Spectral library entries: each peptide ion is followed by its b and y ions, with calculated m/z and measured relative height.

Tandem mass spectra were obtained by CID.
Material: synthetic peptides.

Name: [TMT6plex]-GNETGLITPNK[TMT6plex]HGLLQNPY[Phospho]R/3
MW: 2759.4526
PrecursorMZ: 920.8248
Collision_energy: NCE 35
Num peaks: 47
287.192 4 b1
315.126 1 y4++
379.155 1 y5++
401.235 7 b2
418.149 1 y2
435.697 2 y6++
492.239 2 y7++
515.201 21 y3
530.277 14 b3
589.279 3 y9++
629.244 18 y4
631.325 9 b4
688.346 14 b5
757.303 7 y5
767.908 12 y10++
792.461 29 b11++
801.430 45 b6
824.930 30 y11++
860.991 42 b12++
870.387 31 y6
873.456 79 y12++
889.502 100 b13++
914.514 2 b7
923.980 2 y13++
946.044 26 b14++
980.522 11 y14++
983.471 9 y7
1002.586 30 b15++
1015.562 28 b8
1037.064 11 y15++
1040.492 28 y8
1065.575 13 y16++
1066.615 35 b16++
1112.615 5 b9
1116.099 20 y17++
1123.636 59 b17++
1172.163 7 b18++
1177.551 14 y9
1180.620 6 y18++
1226.658 9 b10
1237.641 5 y19++
1293.678 24 b19++
1534.809 1 y10
1583.916 2 b11
1648.852 3 y11
1745.905 2 y12
1846.953 1 y13

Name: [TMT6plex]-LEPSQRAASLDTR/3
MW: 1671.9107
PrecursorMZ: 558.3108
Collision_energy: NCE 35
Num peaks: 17
175.119 1 y1
276.167 39 y2
343.254 2 b1
445.246 1 y8++
470.774 5 b6++
472.297 18 b2
506.293 1 b7++
541.811 2 b8++
585.327 1 b9++
591.310 2 y5
601.318 34 y11++
641.869 2 b10++
656.382 1 b4
662.347 3 y6
699.383 100 b11++
733.384 2 y7
749.907 6 b12++

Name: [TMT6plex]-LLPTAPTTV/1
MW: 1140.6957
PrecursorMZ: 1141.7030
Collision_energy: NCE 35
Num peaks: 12
343.254 12 b1
417.234 7 y4
456.338 49 b2
488.271 3 y5
553.391 2 b3
654.439 29 b4
686.372 30 y7
725.476 100 b5
799.456 24 y8
822.529 1 b6
923.576 18 b7
1024.624 33 b8

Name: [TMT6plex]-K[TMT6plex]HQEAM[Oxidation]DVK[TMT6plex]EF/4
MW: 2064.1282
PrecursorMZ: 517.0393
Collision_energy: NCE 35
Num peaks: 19
166.086 4 y1
295.129 4 y2
351.547 6 b5+++
400.558 10 b6+++
433.745 4 y5++
438.901 36 b7+++
471.924 40 b8+++
491.298 8 b4++
493.576 2 y10+++
507.262 12 y6++
542.781 24 y7++
587.428 2 b1
591.010 100 b9+++
600.334 6 b6++
607.302 6 y8++
634.024 72 b10+++
652.387 28 y3
657.847 18 b7++
707.382 4 b8++

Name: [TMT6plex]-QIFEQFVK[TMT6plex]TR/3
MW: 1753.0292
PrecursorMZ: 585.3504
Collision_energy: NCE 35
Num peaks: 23
175.119 2 y1
276.167 3 y2
358.229 23 b1
366.750 5 y4++
440.284 11 y5++
471.313 29 b2
504.314 100 y6++
568.835 6 y7++
618.381 23 b3
633.424 6 y3
642.369 24 y8++
698.911 29 y9++
732.493 14 y4
739.942 24 b8++
747.424 55 b4
790.466 53 b9++
875.482 21 b5
879.561 6 y5
1007.620 2 y6
1022.551 6 b6
1136.662 3 y7
1283.731 3 y8
1396.815 2 y9

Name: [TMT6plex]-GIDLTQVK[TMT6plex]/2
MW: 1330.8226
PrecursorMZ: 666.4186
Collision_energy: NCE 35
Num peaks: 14
287.192 9 b1
376.276 29 y1
400.276 10 b2
475.344 16 y2
515.303 100 b3
603.403 12 y3
628.387 13 b4
704.450 20 y4
729.434 11 b5
817.534 84 y5
857.493 20 b6
932.561 20 y6
956.561 21 b7
1045.646 4 y7

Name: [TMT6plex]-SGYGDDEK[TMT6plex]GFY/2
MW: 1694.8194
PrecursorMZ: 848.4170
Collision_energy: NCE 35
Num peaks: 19
317.202 3 b1
374.224 4 b2
537.287 7 b3
580.277 4 y8++
594.308 3 b4
655.835 31 b8++
684.346 20 b9++
690.319 1 y10++
709.335 63 b5
743.429 57 y4
757.880 100 b10++
824.362 90 b6
872.472 62 y5
953.405 24 b7
987.498 58 y6
1102.525 3 y7
1159.547 14 y8
1322.610 4 y9
1379.632 12 y10

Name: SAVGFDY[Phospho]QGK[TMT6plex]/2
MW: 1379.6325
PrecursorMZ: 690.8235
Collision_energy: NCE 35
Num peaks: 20
258.145 3 b3
315.166 3 b4
376.276 16 y1
433.297 47 y2
460.210 10 y5++
462.235 8 b5
533.744 22 y6++
561.356 33 y3
562.255 100 y7++
577.262 9 b6
611.789 83 y8++
647.308 8 y9++
804.385 30 y4
820.291 8 b7
919.412 55 y5
948.350 11 b8
1005.371 4 b9
1066.481 14 y6
1123.502 24 y7
1222.571 2 y8

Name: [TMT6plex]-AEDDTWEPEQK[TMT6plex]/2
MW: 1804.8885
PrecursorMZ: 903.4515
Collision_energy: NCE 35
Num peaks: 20
301.207 3 b1
376.276 7 y1
430.250 9 b2
504.334 16 y2
545.277 35 b3
633.377 3 y3
660.304 64 b4
730.430 100 y4
761.352 11 b5
859.472 18 y5
947.431 13 b6
1045.552 13 y6
1076.473 68 b7
1146.599 47 y7
1173.526 2 b8
1261.626 32 y8
1302.569 14 b9
1376.653 9 y9
1430.627 7 b10
1505.696 5 y10

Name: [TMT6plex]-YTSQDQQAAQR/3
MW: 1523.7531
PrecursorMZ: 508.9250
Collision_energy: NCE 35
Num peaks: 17
175.119 37 y1
287.159 5 y5++
303.178 58 y2
351.188 24 y6++
374.215 92 y3
408.702 24 y7++
445.252 100 y4
472.731 71 y8++
494.281 66 b2
516.247 5 y9++
573.310 71 y5
581.313 32 b3
701.369 32 y6
709.372 18 b4
816.396 45 y7
824.399 13 b5
952.457 5 b6

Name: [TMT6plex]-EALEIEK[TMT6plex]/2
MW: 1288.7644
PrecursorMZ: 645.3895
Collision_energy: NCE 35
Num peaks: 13
359.213 67 b1
376.276 67 y1
430.250 64 b2
430.768 7 y5++
505.318 62 y2
543.334 63 b3
618.402 100 y3
672.377 96 b4
747.445 79 y4
785.461 50 b5
860.529 70 y5
914.503 59 b6
931.566 90 y6

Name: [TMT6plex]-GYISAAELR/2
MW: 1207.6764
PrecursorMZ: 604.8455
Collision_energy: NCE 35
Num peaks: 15
175.119 4 y1
287.192 4 b1
288.203 64 y2
450.255 10 b2
488.283 5 y4
559.320 4 y5
563.339 13 b3
646.352 8 y6
650.371 7 b4
721.408 15 b5
759.436 8 y7
792.445 22 b6
921.488 100 b7
922.499 44 y8
1034.572 11 b8

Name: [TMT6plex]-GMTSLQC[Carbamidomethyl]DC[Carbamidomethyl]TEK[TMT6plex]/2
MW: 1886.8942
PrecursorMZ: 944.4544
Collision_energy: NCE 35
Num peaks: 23
287.192 4 b1
376.276 25 y1
418.232 10 b2
505.318 9 y2
519.280 11 b3
606.366 29 y3
685.318 1 y9++
719.396 24 b5
735.842 2 y10++
766.397 90 y4
801.362 3 y11++
847.455 31 b6
881.424 20 y5
1007.485 9 b7
1041.454 28 y6
1122.512 100 b8
1169.513 23 y7
1282.597 20 y8
1369.629 21 y9
1383.590 7 b10
1470.677 18 y10
1512.633 28 b11
1601.717 4 y11